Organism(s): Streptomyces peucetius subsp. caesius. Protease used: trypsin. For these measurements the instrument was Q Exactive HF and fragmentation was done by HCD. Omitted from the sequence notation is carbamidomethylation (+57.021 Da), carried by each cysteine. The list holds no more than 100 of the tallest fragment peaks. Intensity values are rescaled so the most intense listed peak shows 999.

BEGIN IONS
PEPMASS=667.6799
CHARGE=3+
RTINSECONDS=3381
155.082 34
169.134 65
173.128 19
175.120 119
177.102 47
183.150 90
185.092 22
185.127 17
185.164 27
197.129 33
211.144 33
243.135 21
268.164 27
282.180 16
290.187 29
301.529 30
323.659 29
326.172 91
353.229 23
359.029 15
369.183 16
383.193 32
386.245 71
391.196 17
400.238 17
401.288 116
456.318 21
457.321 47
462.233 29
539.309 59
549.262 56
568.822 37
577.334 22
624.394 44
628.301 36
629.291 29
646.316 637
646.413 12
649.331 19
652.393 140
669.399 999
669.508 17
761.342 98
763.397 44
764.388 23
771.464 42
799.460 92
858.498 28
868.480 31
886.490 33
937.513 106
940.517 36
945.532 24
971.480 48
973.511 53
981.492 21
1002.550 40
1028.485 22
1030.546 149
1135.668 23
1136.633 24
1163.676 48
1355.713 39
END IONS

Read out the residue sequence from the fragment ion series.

From precursor m/z 667.6799 and charge 3+, the neutral mass comes to 2000.018 Da.

Reading the y ions from the C-terminus, with water plus a proton (19.018) as the start:
y1 175.120: +156.102 = R
y3 391.196: +216.076 = perhaps D + T, or E + S (order unknown)
y4 462.233: +71.037 = A
y5 549.262: +87.029 = S
y6 646.316: +97.054 = P
y7 761.342: +115.026 = D
y9 971.480: +210.138 = perhaps L/I + P (order unknown)
y10 1028.485: +57.005 = G
Delta (MH+ - last y): 972.54 = a gap of unknown composition

The b ions, taken from the N-terminus, build up from a proton (1.007):
b ion 353.229: +352.222 = a gap of unknown composition
b ion 539.309: +186.080 = W
b ion 652.393: +113.084 = L/I
b ion 799.460: +147.067 = F
b ion 886.490: +87.030 = S
b ion 973.511: +87.021 = S
b ion 1030.546: +57.035 = G
b ion 1355.713: +325.167 = a gap of unknown composition

Result: [gap 352.222]WLFSSG[gap 210.138]DPSA[gap 216.076]R, incomplete where a mass is shown. Leu and Ile weigh the same, so both are written L.

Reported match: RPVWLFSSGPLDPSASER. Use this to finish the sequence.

352.222 = RPV (calculated 352.222)
210.138 = PL (calculated 210.137)
216.076 = SE (calculated 216.075)
The whole peptide comes to 2000.012 Da, against 2000.018 measured.

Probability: 0.99
Peak labels:
m/z 646.316: y6
m/z 1030.546: b9
m/z 652.393: b5
m/z 175.120: y1
m/z 761.342: y7
m/z 799.460: b6
m/z 326.172: internal PLD
m/z 183.150: internal PL-CO
m/z 169.134: internal PV-CO
m/z 539.309: b4
m/z 549.262: y5
m/z 973.511: b8
m/z 971.480: y9
m/z 624.394: a5
m/z 771.464: a6
m/z 1002.550: a9
m/z 1355.713: b12
m/z 628.301: y6-H2O
m/z 155.082: internal GP
m/z 211.144: internal PL
m/z 197.129: internal PV
m/z 886.490: b7
m/z 383.193: internal GPLD
m/z 868.480: b7-H2O
m/z 323.659: y6²⁺
m/z 629.291: y6-NH3
m/z 462.233: y4
m/z 858.498: a7
m/z 268.164: internal GPL
m/z 945.532: a8
m/z 353.229: b3
m/z 185.092: internal PS
m/z 1028.485: y10
m/z 400.238: b6²⁺
m/z 391.196: y3